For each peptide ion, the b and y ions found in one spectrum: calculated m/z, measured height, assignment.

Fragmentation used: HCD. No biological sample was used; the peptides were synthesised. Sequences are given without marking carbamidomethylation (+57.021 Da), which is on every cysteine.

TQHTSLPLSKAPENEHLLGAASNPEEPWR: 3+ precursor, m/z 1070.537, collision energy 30
1576.787; 49 y(14)
1490.749; 38 y(27)²⁺
1439.728; 232 y(13)
1422.220; 167 y(26)²⁺
1371.696; 140 y(25)²⁺
1328.180; 111 y(24)²⁺
1326.644; 597 y(12)
1271.638; 999 y(23)²⁺
1213.560; 863 y(11)
1199.111; 40 b(23)²⁺
1166.569; 86 y(21)²⁺
1164.637; 96 b(11)
1156.538; 191 y(10)
1123.053; 36 y(20)²⁺
1098.574; 49 b(21)²⁺
1093.600; 77 b(10)
1085.501; 313 y(9)
1063.055; 50 b(20)²⁺
1059.006; 126 y(19)²⁺
1027.537; 87 b(19)²⁺
1023.487; 208 y(18)²⁺
1014.464; 255 y(8)
999.026; 204 b(18)²⁺
942.484; 298 b(17)²⁺
927.432; 119 y(7)
885.942; 238 b(16)²⁺
813.389; 342 y(6)
788.897; 58 y(14)²⁺
668.336; 398 b(6)
587.294; 185 y(4)
555.252; 166 b(5)
468.220; 261 b(4)
458.251; 293 y(3)
367.172; 467 b(3)
230.114; 50 b(2)
175.119; 79 y(1)

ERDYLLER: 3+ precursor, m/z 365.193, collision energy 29
677.325; 166 b(5)
564.241; 625 b(4)
530.330; 114 y(4)
417.246; 999 y(3)
401.178; 560 b(3)
304.162; 457 y(2)
286.151; 77 b(2)
209.126; 45 y(3)²⁺
175.119; 438 y(1)

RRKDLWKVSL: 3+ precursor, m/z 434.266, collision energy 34
855.495; 49 b(6)
669.415; 44 b(5)
585.349; 82 b(9)²⁺
556.331; 89 b(4)
541.833; 260 b(8)²⁺
492.299; 999 b(7)²⁺
428.251; 348 b(6)²⁺
335.211; 54 b(5)²⁺
313.210; 51 b(2)
278.669; 394 b(4)²⁺
221.156; 61 b(3)²⁺
219.134; 480 y(2)
132.102; 644 y(1)

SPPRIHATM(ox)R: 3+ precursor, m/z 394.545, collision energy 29
759.426; 10 b(7)
744.382; 10 y(6)
688.389; 8 b(6)
631.298; 16 y(5)
547.798; 79 y(9)²⁺
499.272; 999 y(8)²⁺
494.239; 63 y(4)
450.745; 10 y(7)²⁺
438.246; 21 b(4)
430.741; 7 b(8)²⁺
423.202; 39 y(3)
380.217; 10 b(7)²⁺
344.698; 42 b(6)²⁺
185.092; 108 b(2)
175.119; 56 y(1)

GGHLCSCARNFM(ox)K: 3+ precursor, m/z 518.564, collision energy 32
651.791; 567 y(10)²⁺
630.772; 341 b(11)²⁺
595.249; 494 y(9)²⁺
557.237; 400 b(10)²⁺
525.224; 49 b(5)
515.234; 55 y(8)²⁺
500.216; 208 b(9)²⁺
365.193; 209 b(4)
294.148; 42 y(2)
252.109; 999 b(3)
147.113; 456 y(1)

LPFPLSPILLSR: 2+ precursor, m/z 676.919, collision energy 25
1239.746; 21 y(11)
1142.693; 280 y(10)
1091.686; 7 b(10)
995.625; 999 y(9)
978.602; 14 b(9)
898.572; 90 y(8)
865.518; 4 b(8)
785.488; 145 y(7)
698.456; 178 y(6)
655.381; 42 b(6)
620.377; 347 y(11)²⁺
571.850; 645 y(10)²⁺
568.349; 31 b(5)
498.316; 436 y(9)²⁺
488.319; 13 y(4)
455.265; 37 b(4)
393.248; 7 y(7)²⁺
375.235; 8 y(3)
358.213; 357 b(3)
262.151; 19 y(2)
211.144; 310 b(2)
175.119; 4 y(1)

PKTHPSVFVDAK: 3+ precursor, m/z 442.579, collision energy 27
862.467; 284 y(8)
765.414; 154 y(7)
747.415; 118 b(7)
678.382; 304 y(6)
614.838; 210 y(11)²⁺
579.314; 319 y(5)
554.793; 409 b(10)²⁺
550.790; 183 y(10)²⁺
500.267; 114 y(9)²⁺
464.262; 419 b(4)
447.745; 216 b(8)²⁺
432.245; 436 y(4)
431.737; 799 y(8)²⁺
374.211; 96 b(7)²⁺
333.177; 103 y(3)
324.677; 147 b(6)²⁺
232.634; 109 b(4)²⁺
226.155; 86 b(2)
218.150; 999 y(2)
147.113; 460 y(1)

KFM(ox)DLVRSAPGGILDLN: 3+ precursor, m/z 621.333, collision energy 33
1275.651; 21 b(12)
1064.556; 60 b(9)
993.519; 11 b(8)
867.448; 69 y(16)²⁺
865.469; 30 b(16)²⁺
808.927; 666 b(15)²⁺
798.436; 7 y(8)
751.413; 101 b(14)²⁺
750.385; 13 b(6)
720.396; 9 y(14)²⁺
694.871; 569 b(13)²⁺
662.883; 66 y(13)²⁺
651.317; 15 b(5)
638.329; 508 b(12)²⁺
609.819; 44 b(11)²⁺
606.341; 54 y(12)²⁺
581.308; 19 b(10)²⁺
538.233; 43 b(4)
532.781; 63 b(9)²⁺
423.206; 13 b(3)
361.172; 22 y(3)
276.171; 36 b(2)
246.145; 208 y(2)
212.107; 55 b(3)²⁺
133.061; 999 y(1)

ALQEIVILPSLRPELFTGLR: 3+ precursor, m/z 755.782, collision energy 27
1041.109; 110 y(18)²⁺
977.080; 364 y(17)²⁺
932.520; 19 y(8)
912.559; 369 y(16)²⁺
880.550; 25 b(8)
856.017; 999 y(15)²⁺
806.483; 638 y(14)²⁺
767.466; 51 b(7)
749.941; 327 y(13)²⁺
693.399; 500 y(12)²⁺
654.382; 105 b(6)
644.872; 12 y(11)²⁺
601.356; 5 y(10)²⁺
555.314; 142 b(5)
544.814; 8 y(9)²⁺
442.230; 256 b(4)
313.187; 135 b(3)
185.128; 83 b(2)
175.119; 11 y(1)

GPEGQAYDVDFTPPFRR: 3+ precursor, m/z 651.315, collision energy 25
1280.543; 3 b(12)
1134.605; 4 y(9)
1032.427; 22 b(10)
920.510; 19 y(7)
899.431; 478 y(15)²⁺
889.413; 3 b(16)²⁺
834.910; 999 y(14)²⁺
818.332; 20 b(8)
806.399; 246 y(13)²⁺
773.442; 6 y(6)
742.370; 812 y(12)²⁺
706.852; 486 y(11)²⁺
703.305; 11 b(7)
672.394; 36 y(5)
625.320; 215 y(10)²⁺
575.341; 7 y(4)
567.806; 264 y(9)²⁺
540.241; 59 b(6)
518.272; 48 y(8)²⁺
469.204; 98 b(5)
460.759; 239 y(7)²⁺
387.224; 21 y(6)²⁺
341.146; 94 b(4)
336.701; 98 y(5)²⁺
288.174; 4 y(4)²⁺
284.124; 372 b(3)
175.119; 36 y(1)
155.081; 448 b(2)